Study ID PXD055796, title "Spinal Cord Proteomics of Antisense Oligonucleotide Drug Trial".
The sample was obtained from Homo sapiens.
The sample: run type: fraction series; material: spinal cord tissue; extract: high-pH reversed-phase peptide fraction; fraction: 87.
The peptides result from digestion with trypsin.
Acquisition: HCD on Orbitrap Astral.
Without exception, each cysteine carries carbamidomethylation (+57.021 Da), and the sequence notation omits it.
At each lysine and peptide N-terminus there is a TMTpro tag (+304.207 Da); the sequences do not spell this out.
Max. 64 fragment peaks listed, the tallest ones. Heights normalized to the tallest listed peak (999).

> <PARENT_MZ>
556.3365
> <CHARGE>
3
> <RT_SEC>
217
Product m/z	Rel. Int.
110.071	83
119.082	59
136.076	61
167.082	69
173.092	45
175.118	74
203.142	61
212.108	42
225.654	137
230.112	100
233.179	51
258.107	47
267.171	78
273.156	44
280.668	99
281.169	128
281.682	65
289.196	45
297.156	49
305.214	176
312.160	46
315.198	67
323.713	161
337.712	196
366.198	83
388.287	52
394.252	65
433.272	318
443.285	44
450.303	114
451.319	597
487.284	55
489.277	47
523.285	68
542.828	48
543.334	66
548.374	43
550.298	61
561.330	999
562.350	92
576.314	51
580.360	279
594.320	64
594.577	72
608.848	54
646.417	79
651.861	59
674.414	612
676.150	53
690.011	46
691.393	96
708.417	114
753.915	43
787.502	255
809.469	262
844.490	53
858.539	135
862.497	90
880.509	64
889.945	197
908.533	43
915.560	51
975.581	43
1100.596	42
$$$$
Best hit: QQIIATQEK (99%)
Modifications: only the fixed ones
Calculated mass: 1665.9911 Da
Matched intensity: 59%
Cleavages seen: 8 of 8
Taxon: Homo sapiens
Neutral mass: 1665.988 Da
Annotation: 451.319 is y1 | 580.360 is y2 | 708.417 is y3 | 809.469 is y4 | 880.509 is y5 | 433.272 is b1 | 561.330 is b2 | 674.414 is b3 | 787.502 is b4 | 858.539 is b5 | 562.350 is y2-H2O | 281.682 is y2-H2O^2+ | 691.393 is y3-NH3 | 862.497 is y5-H2O | 975.581 is y6-H2O | 646.417 is a3 | 173.092 is AT internal | 230.112 is TQ internal | 258.107 is QE internal | 305.214 is whole tag